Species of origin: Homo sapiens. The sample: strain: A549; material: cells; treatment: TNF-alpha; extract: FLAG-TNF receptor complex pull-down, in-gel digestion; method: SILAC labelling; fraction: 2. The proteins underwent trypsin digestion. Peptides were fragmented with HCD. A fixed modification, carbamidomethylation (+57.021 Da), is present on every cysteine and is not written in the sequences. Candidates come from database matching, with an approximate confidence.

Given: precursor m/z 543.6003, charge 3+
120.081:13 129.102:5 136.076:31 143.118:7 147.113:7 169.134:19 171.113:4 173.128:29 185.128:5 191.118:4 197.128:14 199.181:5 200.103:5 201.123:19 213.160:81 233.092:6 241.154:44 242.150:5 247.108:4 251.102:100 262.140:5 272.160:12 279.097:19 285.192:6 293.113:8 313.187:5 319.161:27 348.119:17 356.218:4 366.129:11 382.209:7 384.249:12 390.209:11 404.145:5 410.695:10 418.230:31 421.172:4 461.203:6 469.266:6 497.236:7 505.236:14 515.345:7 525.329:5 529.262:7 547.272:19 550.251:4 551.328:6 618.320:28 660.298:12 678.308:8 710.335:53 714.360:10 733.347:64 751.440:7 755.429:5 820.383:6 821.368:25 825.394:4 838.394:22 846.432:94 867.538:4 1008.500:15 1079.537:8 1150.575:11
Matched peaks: 147.113: y(1) +K | 262.140: y(2) +D | 319.161: y(3) +G | 418.230: y(4) +V | 547.272: y(5) +E | 710.335: y(6) +Y | 838.394: y(7) +Q | 1008.500: y(9) +GL | 1079.537: y(10) +A | 1150.575: y(11) +A | 279.097: b(2) +DY | 366.129: b(3) +S | 550.251: b(5) +IA | 678.308: b(7) +AG | 129.102: y(1)-H2O | 529.262: y(5)-H2O | 820.383: y(7)-H2O | 821.368: y(7)-NH3 | 410.695: y(7)-H2O++ | 348.119: b(3)-H2O | 461.203: b(4)-H2O | 660.298: b(7)-H2O | 251.102: a(2) | 143.118: internal GL-CO | 171.113: internal GL | 173.128: internal SI-CO | 185.128: internal IA | 200.103: internal AAG | 201.123: internal SI | 242.150: internal LQ | 272.160: internal SIA | 293.113: internal YE | 313.187: internal IAAG | 421.172: internal QYE | 136.076: immonium Y
Putative peptide: DYSIAAGLQYEVGDK, probability 99%
Intensity explained: 53%
Protein match: OTU domain-containing protein 4 (OTUD4, Q01804)
Position in protein: 275-289